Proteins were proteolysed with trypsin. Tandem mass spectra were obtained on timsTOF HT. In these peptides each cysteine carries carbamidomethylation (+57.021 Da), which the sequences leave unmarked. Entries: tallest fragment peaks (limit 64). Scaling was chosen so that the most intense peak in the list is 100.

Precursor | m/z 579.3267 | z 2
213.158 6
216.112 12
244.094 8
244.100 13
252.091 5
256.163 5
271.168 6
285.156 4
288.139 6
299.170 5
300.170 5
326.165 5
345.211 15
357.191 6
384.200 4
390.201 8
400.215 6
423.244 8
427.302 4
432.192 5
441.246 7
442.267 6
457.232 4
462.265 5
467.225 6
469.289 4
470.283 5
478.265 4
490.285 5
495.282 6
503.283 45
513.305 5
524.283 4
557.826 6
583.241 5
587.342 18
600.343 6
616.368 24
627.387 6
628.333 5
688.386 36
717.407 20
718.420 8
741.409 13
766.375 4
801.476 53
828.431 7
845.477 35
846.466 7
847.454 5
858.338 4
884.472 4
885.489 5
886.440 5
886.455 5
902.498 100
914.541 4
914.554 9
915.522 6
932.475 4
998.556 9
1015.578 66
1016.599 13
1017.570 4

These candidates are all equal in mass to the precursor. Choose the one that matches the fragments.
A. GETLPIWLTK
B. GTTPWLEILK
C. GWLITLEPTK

Pick C, GWLITLEPTK. A count of matched b and y ions gives 0 for A, 1 for B and 7 for C.

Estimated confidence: highly likely
Identified fragments: y3+ 345.211 | y5+ 587.342 | y6+ 688.386 | y7+ 801.476 | y8+ 914.554 | b3+ 357.191 | b4+ 470.283 | y4-NH3+ 457.232 | a2+ 216.112